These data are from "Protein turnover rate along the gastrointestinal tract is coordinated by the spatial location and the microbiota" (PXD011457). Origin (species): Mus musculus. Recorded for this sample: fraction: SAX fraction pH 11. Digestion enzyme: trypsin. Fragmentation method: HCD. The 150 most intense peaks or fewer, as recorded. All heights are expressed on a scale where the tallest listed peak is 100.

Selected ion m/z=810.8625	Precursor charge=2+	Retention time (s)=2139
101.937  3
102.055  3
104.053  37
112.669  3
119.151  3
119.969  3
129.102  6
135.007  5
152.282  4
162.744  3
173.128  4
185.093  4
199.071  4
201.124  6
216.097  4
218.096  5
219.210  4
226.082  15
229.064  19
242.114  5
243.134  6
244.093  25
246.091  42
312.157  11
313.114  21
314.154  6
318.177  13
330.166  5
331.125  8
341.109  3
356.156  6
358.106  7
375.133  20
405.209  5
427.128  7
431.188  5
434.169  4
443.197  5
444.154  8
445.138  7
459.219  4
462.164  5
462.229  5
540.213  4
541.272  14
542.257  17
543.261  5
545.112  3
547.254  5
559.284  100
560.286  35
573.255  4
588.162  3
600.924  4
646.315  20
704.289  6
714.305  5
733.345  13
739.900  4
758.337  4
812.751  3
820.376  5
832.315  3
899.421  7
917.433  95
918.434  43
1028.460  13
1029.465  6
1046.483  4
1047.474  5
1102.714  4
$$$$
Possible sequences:
1. MNESLEPSSSPGSNGK (confident, 99%)
Theoretical neutral mass: 1619.7097 Da
Bond coverage: 12 of 15
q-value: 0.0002
Protein match: Ras-related protein Rab-3D (Rab3d, P35276)
Protein positions: 187-202
Taxon: Mus musculus
Precursor neutral mass: 1619.710 Da
Identified fragments:
* 559.28 = y6+
* 917.43 = y10+
* 918.43 = y10+ M+1
* 246.09 = b2+
* 104.05 = immonium M
* 560.29 = y6+ M+1
* 244.09 = internal NE
* 313.11 = internal NES-H2O
* 375.13 = b3+
* 646.32 = y7+
* 229.06 = b2-NH3+
* 542.26 = y6-NH3+
* 226.08 = internal NE-H2O
* 541.27 = y6-H2O+
* 733.35 = y8+
* 318.18 = y3+
* 1028.46 = y11-H2O+
* 312.16 = internal ESL-H2O
* 331.13 = internal NES
* 444.15 = b4-H2O+
* 445.14 = b4-NH3+
* 899.42 = y10-H2O+
* 358.11 = b3-NH3+
* 201.12 = internal SL
* 1029.47 = y11-H2O+ M+1
* 243.13 = internal LE
* 704.29 = b6+
* 129.10 = y1-H2O+
* 356.16 = internal PGSN
* 462.16 = b4+
* 330.17 = internal ESL
* 405.21 = y4+
* 820.38 = y9+
* 242.11 = internal SPG
* 462.23 = y5+
* 543.26 = y6-NH3+ M+1
* 218.10 = a2+
* 1046.48 = y11+
* 434.17 = a4+
* 216.10 = internal NE-CO
* 459.22 = y10++
* 185.09 = internal PS
* 173.13 = internal SL-CO
* 102.06 = immonium E